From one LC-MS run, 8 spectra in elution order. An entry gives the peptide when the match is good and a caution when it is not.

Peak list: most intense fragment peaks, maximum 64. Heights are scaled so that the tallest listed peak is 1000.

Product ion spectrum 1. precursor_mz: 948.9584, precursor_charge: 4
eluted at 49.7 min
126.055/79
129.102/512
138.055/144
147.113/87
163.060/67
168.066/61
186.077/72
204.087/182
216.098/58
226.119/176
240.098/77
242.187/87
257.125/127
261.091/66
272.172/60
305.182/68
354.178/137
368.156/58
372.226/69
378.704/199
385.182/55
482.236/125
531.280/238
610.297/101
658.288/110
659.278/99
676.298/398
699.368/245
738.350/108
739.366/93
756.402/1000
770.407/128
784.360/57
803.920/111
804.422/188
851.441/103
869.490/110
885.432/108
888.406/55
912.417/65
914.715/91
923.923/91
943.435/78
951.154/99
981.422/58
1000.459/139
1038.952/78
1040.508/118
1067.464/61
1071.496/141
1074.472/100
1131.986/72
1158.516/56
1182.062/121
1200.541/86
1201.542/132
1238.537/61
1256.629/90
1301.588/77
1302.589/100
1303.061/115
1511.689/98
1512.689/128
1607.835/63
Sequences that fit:
* METTNVPQSTNQQQQSQQQPQQQQQIPQQQQK: 0.60
Neutral mass: 3791.804 Da
Assigned peaks:
126.055/79 <none>
129.102/512 <y1-H2O+>
138.055/144 <none>
147.113/87 <y1+>
163.060/67 <none>
168.066/61 <none>
186.077/72 <none>
204.087/182 <none>
216.098/58 <none>
226.119/176 <none>
240.098/77 <none>
242.187/87 <none>
257.125/127 <none>
261.091/66 <b2+>
272.172/60 <none>
305.182/68 <none>
354.178/137 <int(QQP)>
368.156/58 <none>
372.226/69 <none>
378.704/199 <y6++>
385.182/55 <int(QQQ)>
482.236/125 <int(QQQP)>
531.280/238 <none>
610.297/101 <int(PQQQQ)>
658.288/110 <b6-H2O+>
659.278/99 <b6-NH3+>
676.298/398 <b6+>
699.368/245 <none>
738.350/108 <int(PQQQQQ)>
739.366/93 <none>
756.402/1000 <y6+>
770.407/128 <none>
784.360/57 <none>
803.920/111 <y13++>
804.422/188 <y13++ M+1>
851.441/103 <none>
869.490/110 <y7+>
885.432/108 <none>
888.406/55 <none>
912.417/65 <none>
914.715/91 <none>
923.923/91 <none>
943.435/78 <none>
951.154/99 <none>
981.422/58 <none>
1000.459/139 <none>
1038.952/78 <none>
1040.508/118 <none>
1067.464/61 <none>
1071.496/141 <none>
1074.472/100 <none>
1131.986/72 <none>
1158.516/56 <none>
1182.062/121 <none>
1200.541/86 <none>
1201.542/132 <none>
1238.537/61 <none>
1256.629/90 <none>
1301.588/77 <none>
1302.589/100 <none>
1303.061/115 <none>
1511.689/98 <none>
1512.689/128 <none>
1607.835/63 <none>
Another precursor seems to contribute: LKENVEGDDSKEEATEADDAPAPESAK, 3+, precursor 949.10. Ions: 242.187 b2+, 305.182 y3+, 531.280 y5+, 699.368 y7+, 770.407 b7+, 885.432 b8+, 1000.459 b9+, 1071.496 y11+, 1200.541 y12+, 1301.588 y13+

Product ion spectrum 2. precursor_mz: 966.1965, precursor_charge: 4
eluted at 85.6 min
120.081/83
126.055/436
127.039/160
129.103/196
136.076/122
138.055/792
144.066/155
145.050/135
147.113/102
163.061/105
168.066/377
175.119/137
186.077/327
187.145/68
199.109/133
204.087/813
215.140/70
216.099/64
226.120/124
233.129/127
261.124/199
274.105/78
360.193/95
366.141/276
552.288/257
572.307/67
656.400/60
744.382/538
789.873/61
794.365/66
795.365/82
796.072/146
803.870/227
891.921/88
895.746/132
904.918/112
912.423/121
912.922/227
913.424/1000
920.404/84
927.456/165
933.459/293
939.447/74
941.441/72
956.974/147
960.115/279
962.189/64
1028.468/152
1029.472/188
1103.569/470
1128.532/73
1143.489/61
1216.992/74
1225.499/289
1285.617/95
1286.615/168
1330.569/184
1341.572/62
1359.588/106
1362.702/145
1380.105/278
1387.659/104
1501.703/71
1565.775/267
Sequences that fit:
* SGEAQGIAQNHGNNEDDDRNPDDPLVPYVPPHEHK: 0.60
Neutral mass: 3860.757 Da
Assigned peaks:
120.081/83 <none>
126.055/436 <none>
127.039/160 <none>
129.103/196 <y1-H2O+>
136.076/122 <imm(Y)>
138.055/792 <none>
144.066/155 <none>
145.050/135 <none>
147.113/102 <y1+>
163.061/105 <none>
168.066/377 <none>
175.119/137 <none>
186.077/327 <none>
187.145/68 <none>
199.109/133 <none>
204.087/813 <none>
215.140/70 <none>
216.099/64 <none>
226.120/124 <none>
233.129/127 <none>
261.124/199 <none>
274.105/78 <b3+>
360.193/95 <int(VPY)>
366.141/276 <none>
552.288/257 <y9++>
572.307/67 <none>
656.400/60 <none>
744.382/538 <y6+>
789.873/61 <none>
794.365/66 <none>
795.365/82 <none>
796.072/146 <none>
803.870/227 <none>
891.921/88 <none>
895.746/132 <none>
904.918/112 <none>
912.423/121 <none>
912.922/227 <none>
913.424/1000 <none>
920.404/84 <b26+++>
927.456/165 <none>
933.459/293 <none>
939.447/74 <none>
941.441/72 <none>
956.974/147 <none>
960.115/279 <none>
962.189/64 <none>
1028.468/152 <none>
1029.472/188 <none>
1103.569/470 <y9+>
1128.532/73 <none>
1143.489/61 <none>
1216.992/74 <b23-NH3++>
1225.499/289 <b23++>
1285.617/95 <none>
1286.615/168 <none>
1330.569/184 <b25++>
1341.572/62 <none>
1359.588/106 <none>
1362.702/145 <none>
1380.105/278 <b26++>
1387.659/104 <none>
1501.703/71 <none>
1565.775/267 <none>

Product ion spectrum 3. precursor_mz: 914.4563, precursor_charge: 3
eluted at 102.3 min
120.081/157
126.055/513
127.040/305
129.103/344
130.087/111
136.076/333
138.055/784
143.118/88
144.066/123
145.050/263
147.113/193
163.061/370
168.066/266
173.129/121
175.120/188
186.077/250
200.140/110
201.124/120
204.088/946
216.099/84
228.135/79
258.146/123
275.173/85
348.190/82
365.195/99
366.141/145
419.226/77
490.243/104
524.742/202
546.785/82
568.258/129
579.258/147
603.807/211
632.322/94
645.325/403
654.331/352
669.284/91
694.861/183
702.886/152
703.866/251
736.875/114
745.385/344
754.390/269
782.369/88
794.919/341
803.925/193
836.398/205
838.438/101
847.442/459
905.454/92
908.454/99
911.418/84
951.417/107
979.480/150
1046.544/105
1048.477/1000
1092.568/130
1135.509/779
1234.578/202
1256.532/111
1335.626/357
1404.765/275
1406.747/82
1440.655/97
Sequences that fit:
* INHLGHSGYLNTVTVSPDGSLC(cam)ASGGK: 0.99
PTMs: carbamidomethylation on C22
Molecular formula: C116H185N35O40S
Precursor mass error: +8.5 ppm
Intensity explained: 60%
Neutral mass: 2740.347 Da
Assigned peaks:
120.081/157 <none>
126.055/513 <none>
127.040/305 <none>
129.103/344 <y1-H2O+>
130.087/111 <y1-NH3+>
136.076/333 <imm(Y)>
138.055/784 <none>
143.118/88 <none>
144.066/123 <none>
145.050/263 <none>
147.113/193 <y1+>
163.061/370 <none>
168.066/266 <none>
173.129/121 <int(TV-CO)>
175.120/188 <none>
186.077/250 <none>
200.140/110 <a2+>
201.124/120 <int(TV)>
204.088/946 <none>
216.099/84 <int(NT)>
228.135/79 <b2+>
258.146/123 <int(GSL)>
275.173/85 <none>
348.190/82 <y4+>
365.195/99 <b3+>
366.141/145 <none>
419.226/77 <y5+>
490.243/104 <b9++>
524.742/202 <y11++>
546.785/82 <b10++>
568.258/129 <y12++>
579.258/147 <y6+>
603.807/211 <b11++>
632.322/94 <none>
645.325/403 <b12-H2O++>
654.331/352 <b12++>
669.284/91 <none>
694.861/183 <b13-H2O++>
702.886/152 <none>
703.866/251 <b13++>
736.875/114 <none>
745.385/344 <b14-H2O++>
754.390/269 <b14++>
782.369/88 <none>
794.919/341 <b15-H2O++>
803.925/193 <b15++>
836.398/205 <y9+>
838.438/101 <b16-H2O++>
847.442/459 <b16++>
905.454/92 <none>
908.454/99 <precursor-H2O+++>
911.418/84 <none>
951.417/107 <y10+>
979.480/150 <b9+>
1046.544/105 <none>
1048.477/1000 <y11+>
1092.568/130 <b10+>
1135.509/779 <y12+>
1234.578/202 <y13+>
1256.532/111 <none>
1335.626/357 <y14+>
1404.765/275 <none>
1406.747/82 <none>
1440.655/97 <none>

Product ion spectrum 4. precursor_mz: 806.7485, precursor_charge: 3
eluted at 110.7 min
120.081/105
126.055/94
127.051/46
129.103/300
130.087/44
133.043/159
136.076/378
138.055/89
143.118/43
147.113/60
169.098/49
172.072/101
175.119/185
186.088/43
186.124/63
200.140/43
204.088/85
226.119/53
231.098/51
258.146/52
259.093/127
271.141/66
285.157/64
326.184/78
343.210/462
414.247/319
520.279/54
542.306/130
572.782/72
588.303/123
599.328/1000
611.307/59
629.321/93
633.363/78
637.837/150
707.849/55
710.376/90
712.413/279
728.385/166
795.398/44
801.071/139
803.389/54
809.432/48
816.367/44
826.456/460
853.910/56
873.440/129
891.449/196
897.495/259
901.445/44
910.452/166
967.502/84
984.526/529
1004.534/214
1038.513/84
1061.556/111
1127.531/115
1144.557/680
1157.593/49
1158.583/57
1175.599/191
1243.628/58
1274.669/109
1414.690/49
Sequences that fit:
* EEIKEVYIGNVC(cam)SANLGQAPAR: 0.99
PTMs: carbamidomethylation on C12
Molecular formula: C103H168N30O35S
Precursor mass error: +9.4 ppm
Intensity explained: 86%
Neutral mass: 2417.224 Da
Assigned peaks:
120.081/105 <none>
126.055/94 <none>
127.051/46 <none>
129.103/300 <none>
130.087/44 <none>
133.043/159 <imm(C(cam))>
136.076/378 <imm(Y)>
138.055/89 <none>
143.118/43 <none>
147.113/60 <none>
169.098/49 <int(AP)>
172.072/101 <int(GN)>
175.119/185 <y1+>
186.088/43 <int(AN)>
186.124/63 <none>
200.140/43 <none>
204.088/85 <none>
226.119/53 <none>
231.098/51 <a2+>
258.146/52 <int(KE)>
259.093/127 <b2+>
271.141/66 <int(GNV)>
285.157/64 <int(IGN)>
326.184/78 <y3-NH3+>
343.210/462 <y3+>
414.247/319 <y4+>
520.279/54 <int(KEVY)>
542.306/130 <y5+>
572.782/72 <y11++>
588.303/123 <b10++>
599.328/1000 <y6+>
611.307/59 <b5-H2O+>
629.321/93 <b5+>
633.363/78 <none>
637.837/150 <b11++>
707.849/55 <y14++>
710.376/90 <b6-H2O+>
712.413/279 <y7+>
728.385/166 <b6+>
795.398/44 <none>
801.071/139 <precursor-NH3+++>
803.389/54 <none>
809.432/48 <y8-NH3+>
816.367/44 <none>
826.456/460 <y8+>
853.910/56 <b15++>
873.440/129 <b7-H2O+>
891.449/196 <b7+>
897.495/259 <y9+>
901.445/44 <b16-H2O++>
910.452/166 <b16++>
967.502/84 <y10-NH3+>
984.526/529 <y10+>
1004.534/214 <b8+>
1038.513/84 <b19++>
1061.556/111 <b9+>
1127.531/115 <y11-NH3+>
1144.557/680 <y11+>
1157.593/49 <b10-H2O+>
1158.583/57 <none>
1175.599/191 <b10+>
1243.628/58 <y12+>
1274.669/109 <b11+>
1414.690/49 <y14+>

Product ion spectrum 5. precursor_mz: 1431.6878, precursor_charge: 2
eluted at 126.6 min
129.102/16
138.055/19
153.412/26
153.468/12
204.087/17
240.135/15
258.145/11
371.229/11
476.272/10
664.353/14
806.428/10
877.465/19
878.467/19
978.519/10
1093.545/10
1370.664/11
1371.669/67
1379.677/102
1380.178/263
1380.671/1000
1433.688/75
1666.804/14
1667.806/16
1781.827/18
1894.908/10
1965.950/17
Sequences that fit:
* EKLC(cam)YVALDFEQEMQTAAASTSLEK: 0.90
PTMs: carbamidomethylation on C4
Molecular formula: C123H196N30O44S2
Precursor mass error: +5.1 ppm
Intensity explained: 8%
Neutral mass: 2861.361 Da
Assigned peaks:
129.102/16 <y1-H2O+>
138.055/19 <none>
153.412/26 <none>
153.468/12 <none>
204.087/17 <none>
240.135/15 <b2-H2O+>
258.145/11 <b2+>
371.229/11 <b3+>
476.272/10 <y4+>
664.353/14 <y6+>
806.428/10 <y8+>
877.465/19 <y9+>
878.467/19 <y9+ M+1>
978.519/10 <y10+>
1093.545/10 <none>
1370.664/11 <none>
1371.669/67 <none>
1379.677/102 <none>
1380.178/263 <none>
1380.671/1000 <none>
1433.688/75 <none>
1666.804/14 <none>
1667.806/16 <none>
1781.827/18 <none>
1894.908/10 <none>
1965.950/17 <none>

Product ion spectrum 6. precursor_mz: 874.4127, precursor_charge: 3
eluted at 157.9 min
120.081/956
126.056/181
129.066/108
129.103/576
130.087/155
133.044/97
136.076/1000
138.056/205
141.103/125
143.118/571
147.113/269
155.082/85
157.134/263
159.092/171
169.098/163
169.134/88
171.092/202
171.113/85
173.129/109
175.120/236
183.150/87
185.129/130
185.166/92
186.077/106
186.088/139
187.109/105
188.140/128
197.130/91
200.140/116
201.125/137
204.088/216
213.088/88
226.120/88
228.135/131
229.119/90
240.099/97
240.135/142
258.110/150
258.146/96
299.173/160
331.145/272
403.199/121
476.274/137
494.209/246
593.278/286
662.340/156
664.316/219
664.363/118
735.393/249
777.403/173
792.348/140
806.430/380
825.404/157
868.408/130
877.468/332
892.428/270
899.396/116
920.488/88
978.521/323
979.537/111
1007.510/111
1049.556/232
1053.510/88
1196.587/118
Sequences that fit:
* LC(cam)YVALDFEQEM(ox)QTAAASTSLEK: 0.90
PTMs: carbamidomethylation on C2 and oxidation on M12
Molecular formula: C112H177N27O41S2
Precursor mass error: +4.8 ppm
Intensity explained: 39%
Neutral mass: 2620.216 Da
Assigned peaks:
120.081/956 <imm(F)>
126.056/181 <none>
129.066/108 <none>
129.103/576 <y1-H2O+>
130.087/155 <y1-NH3+>
133.044/97 <imm(C(cam))>
136.076/1000 <imm(Y)>
138.056/205 <none>
141.103/125 <none>
143.118/571 <none>
147.113/269 <y1+>
155.082/85 <none>
157.134/263 <none>
159.092/171 <none>
169.098/163 <none>
169.134/88 <none>
171.092/202 <none>
171.113/85 <none>
173.129/109 <none>
175.120/236 <none>
183.150/87 <none>
185.129/130 <none>
185.166/92 <none>
186.077/106 <none>
186.088/139 <none>
187.109/105 <none>
188.140/128 <none>
197.130/91 <none>
200.140/116 <none>
201.125/137 <none>
204.088/216 <none>
213.088/88 <none>
226.120/88 <none>
228.135/131 <none>
229.119/90 <none>
240.099/97 <none>
240.135/142 <none>
258.110/150 <none>
258.146/96 <y2-H2O+>
299.173/160 <none>
331.145/272 <none>
403.199/121 <none>
476.274/137 <y4+>
494.209/246 <int(C(cam)YVA)>
593.278/286 <none>
662.340/156 <none>
664.316/219 <none>
664.363/118 <none>
735.393/249 <y7+>
777.403/173 <none>
792.348/140 <none>
806.430/380 <y8+>
825.404/157 <none>
868.408/130 <precursor-H2O+++>
877.468/332 <y9+>
892.428/270 <none>
899.396/116 <none>
920.488/88 <none>
978.521/323 <y10+>
979.537/111 <none>
1007.510/111 <none>
1049.556/232 <none>
1053.510/88 <none>
1196.587/118 <none>

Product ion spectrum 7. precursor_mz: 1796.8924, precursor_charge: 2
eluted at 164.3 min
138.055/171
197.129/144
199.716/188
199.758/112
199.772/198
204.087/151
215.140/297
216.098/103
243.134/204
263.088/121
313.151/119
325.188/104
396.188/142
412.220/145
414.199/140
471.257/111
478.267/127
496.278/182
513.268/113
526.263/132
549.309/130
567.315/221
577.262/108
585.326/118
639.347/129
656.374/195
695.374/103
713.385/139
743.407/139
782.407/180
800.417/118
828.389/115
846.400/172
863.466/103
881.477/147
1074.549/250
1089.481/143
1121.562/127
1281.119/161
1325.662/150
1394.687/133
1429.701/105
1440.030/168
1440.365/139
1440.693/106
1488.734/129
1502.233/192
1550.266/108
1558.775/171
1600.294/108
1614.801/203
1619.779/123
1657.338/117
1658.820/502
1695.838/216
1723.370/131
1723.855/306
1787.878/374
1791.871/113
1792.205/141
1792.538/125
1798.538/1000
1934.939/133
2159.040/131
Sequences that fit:
* EILGTAQSVGC(cam)TVEGRPPHDLIDDINSGALTIDE: 0.90
PTMs: carbamidomethylation on C11
Molecular formula: C151H246N42O57S
Precursor mass error: +9.5 ppm
Intensity explained: 42%
Neutral mass: 3591.770 Da
Assigned peaks:
138.055/171 <none>
197.129/144 <none>
199.716/188 <none>
199.758/112 <none>
199.772/198 <none>
204.087/151 <none>
215.140/297 <a2+>
216.098/103 <int(QS)>
243.134/204 <b2+>
263.088/121 <y2+>
313.151/119 <none>
325.188/104 <none>
396.188/142 <none>
412.220/145 <none>
414.199/140 <none>
471.257/111 <none>
478.267/127 <none>
496.278/182 <b5-H2O+>
513.268/113 <none>
526.263/132 <none>
549.309/130 <none>
567.315/221 <b6-H2O+>
577.262/108 <none>
585.326/118 <b6+>
639.347/129 <none>
656.374/195 <none>
695.374/103 <b7-H2O+>
713.385/139 <b7+>
743.407/139 <none>
782.407/180 <b8-H2O+>
800.417/118 <b8+>
828.389/115 <none>
846.400/172 <none>
863.466/103 <none>
881.477/147 <b9-H2O+>
1074.549/250 <none>
1089.481/143 <none>
1121.562/127 <none>
1281.119/161 <b24++>
1325.662/150 <none>
1394.687/133 <b26++>
1429.701/105 <b27-NH3++>
1440.030/168 <none>
1440.365/139 <none>
1440.693/106 <y27++>
1488.734/129 <y14+>
1502.233/192 <b29++>
1550.266/108 <b30-NH3++>
1558.775/171 <b30++>
1600.294/108 <b31-H2O++>
1614.801/203 <none>
1619.779/123 <none>
1657.338/117 <b32-NH3++>
1658.820/502 <b16+>
1695.838/216 <none>
1723.370/131 <none>
1723.855/306 <y33-NH3++>
1787.878/374 <precursor-H2O++>
1791.871/113 <none>
1792.205/141 <none>
1792.538/125 <none>
1798.538/1000 <none>
1934.939/133 <y18+>
2159.040/131 <none>

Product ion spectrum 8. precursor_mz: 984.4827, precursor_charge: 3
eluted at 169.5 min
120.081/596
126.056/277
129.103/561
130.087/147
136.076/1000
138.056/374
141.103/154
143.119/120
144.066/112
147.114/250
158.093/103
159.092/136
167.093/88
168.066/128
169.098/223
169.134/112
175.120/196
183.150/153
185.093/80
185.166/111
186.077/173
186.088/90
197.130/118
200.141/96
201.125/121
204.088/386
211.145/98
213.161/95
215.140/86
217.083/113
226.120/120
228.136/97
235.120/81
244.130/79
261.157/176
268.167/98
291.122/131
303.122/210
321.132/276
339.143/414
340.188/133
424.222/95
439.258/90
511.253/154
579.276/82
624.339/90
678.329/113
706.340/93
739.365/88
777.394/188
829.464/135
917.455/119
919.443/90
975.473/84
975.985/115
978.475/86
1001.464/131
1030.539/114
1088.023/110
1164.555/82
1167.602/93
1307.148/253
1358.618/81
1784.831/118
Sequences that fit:
* NSHPIEVPVGHPSEIDEIFDDISYNK: 0.99
PTMs: none
Molecular formula: C131H195N33O45
Precursor mass error: +9.4 ppm
Intensity explained: 63%
Neutral mass: 2950.426 Da
Assigned peaks:
120.081/596 <imm(F)>
126.056/277 <none>
129.103/561 <y1-H2O+>
130.087/147 <y1-NH3+>
136.076/1000 <imm(Y)>
138.056/374 <none>
141.103/154 <none>
143.119/120 <none>
144.066/112 <none>
147.114/250 <y1+>
158.093/103 <none>
159.092/136 <none>
167.093/88 <none>
168.066/128 <none>
169.098/223 <none>
169.134/112 <int(VP-CO)>
175.120/196 <none>
183.150/153 <int(PI-CO)>
185.093/80 <int(PS)>
185.166/111 <none>
186.077/173 <none>
186.088/90 <none>
197.130/118 <int(VP)>
200.141/96 <none>
201.125/121 <int(IS)>
204.088/386 <none>
211.145/98 <int(PI)>
213.161/95 <none>
215.140/86 <none>
217.083/113 <int(SE)>
226.120/120 <none>
228.136/97 <none>
235.120/81 <int(HP)>
244.130/79 <y2-NH3+>
261.157/176 <y2+>
268.167/98 <none>
291.122/131 <none>
303.122/210 <none>
321.132/276 <b3-H2O+>
339.143/414 <b3+>
340.188/133 <int(PIE)>
424.222/95 <y3+>
439.258/90 <int(PIEV)>
511.253/154 <y4+>
579.276/82 <none>
624.339/90 <y5+>
678.329/113 <b6+>
706.340/93 <none>
739.365/88 <y6+>
777.394/188 <b7+>
829.464/135 <none>
917.455/119 <y24+++>
919.443/90 <b17++>
975.473/84 <none>
975.985/115 <b18++>
978.475/86 <precursor-H2O+++>
1001.464/131 <y8+>
1030.539/114 <b10+>
1088.023/110 <y19++>
1164.555/82 <b21++>
1167.602/93 <b11+>
1307.148/253 <y23++>
1358.618/81 <y11+>
1784.831/118 <y15+>

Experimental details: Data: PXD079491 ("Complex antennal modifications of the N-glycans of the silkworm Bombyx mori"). Origin (species): Bombyx mori. Recorded for this sample: extract: HILIC glycopeptide enrichment, trypsin in-solution digest. The peptides result from digestion with trypsin. Instrument used: Q Exactive HF. Fragmentation used: HCD.